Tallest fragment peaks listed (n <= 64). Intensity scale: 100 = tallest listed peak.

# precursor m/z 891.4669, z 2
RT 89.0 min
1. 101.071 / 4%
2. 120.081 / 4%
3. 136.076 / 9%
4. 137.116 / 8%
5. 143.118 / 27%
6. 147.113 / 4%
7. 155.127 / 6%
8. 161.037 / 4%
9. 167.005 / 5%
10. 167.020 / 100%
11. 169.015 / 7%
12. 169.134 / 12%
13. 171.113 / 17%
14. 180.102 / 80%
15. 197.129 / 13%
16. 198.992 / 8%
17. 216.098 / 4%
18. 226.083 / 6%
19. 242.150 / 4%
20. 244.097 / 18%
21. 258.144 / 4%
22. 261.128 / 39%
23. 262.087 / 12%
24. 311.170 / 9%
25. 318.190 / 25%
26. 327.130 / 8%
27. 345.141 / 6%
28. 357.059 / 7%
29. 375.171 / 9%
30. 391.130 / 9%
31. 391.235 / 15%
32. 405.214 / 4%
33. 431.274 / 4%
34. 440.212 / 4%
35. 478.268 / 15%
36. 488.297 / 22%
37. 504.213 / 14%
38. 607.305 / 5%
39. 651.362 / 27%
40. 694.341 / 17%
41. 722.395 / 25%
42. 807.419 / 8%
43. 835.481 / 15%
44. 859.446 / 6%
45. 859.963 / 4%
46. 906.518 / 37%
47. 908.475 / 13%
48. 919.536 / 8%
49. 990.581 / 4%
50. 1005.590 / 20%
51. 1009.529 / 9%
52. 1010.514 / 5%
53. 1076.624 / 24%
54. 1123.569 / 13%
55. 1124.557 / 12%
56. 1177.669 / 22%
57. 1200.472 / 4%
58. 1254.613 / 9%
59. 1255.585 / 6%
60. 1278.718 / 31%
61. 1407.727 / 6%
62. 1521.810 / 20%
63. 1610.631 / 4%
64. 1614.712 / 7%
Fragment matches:
m/z 261.128: b2
m/z 906.518: y8
m/z 1278.718: y12
m/z 651.362: y5
m/z 318.190: y2
m/z 722.395: y6
m/z 1076.624: y10
m/z 1177.669: y11
m/z 488.297: y4
m/z 1005.590: y9
m/z 1521.810: y14
m/z 835.481: y7
m/z 504.213: b4
m/z 197.129: b2-CH4SO
m/z 375.171: b3
m/z 311.170: b3-CH4SO
m/z 136.076: imm. Y
m/z 391.130: M[Oxidation]NE internal
m/z 137.116: y1-H2O
m/z 327.130: NET-H2O internal
m/z 155.127: y1
m/z 345.141: NET internal
m/z 431.274: y3
m/z 440.212: b4-CH4SO
m/z 242.150: AVA internal
m/z 405.214: LAYG internal
Ranked matches:
#1 LM[Oxidation]NETTAVALAYGIYK[Label:13C(6)15N(2)] [firm, 99%]
Intensity explained: 46%
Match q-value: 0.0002
Residues the ladder does not order: L1-M2

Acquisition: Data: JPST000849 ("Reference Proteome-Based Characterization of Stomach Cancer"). The sample analysed here came from Homo sapiens. Conditions of this sample: strain: SNU-1; material: cells; health: stomach cancer; fraction: fraction 7. Digestion was done with trypsin. Peptides were fragmented with HCD and the spectra were recorded on Q Exactive.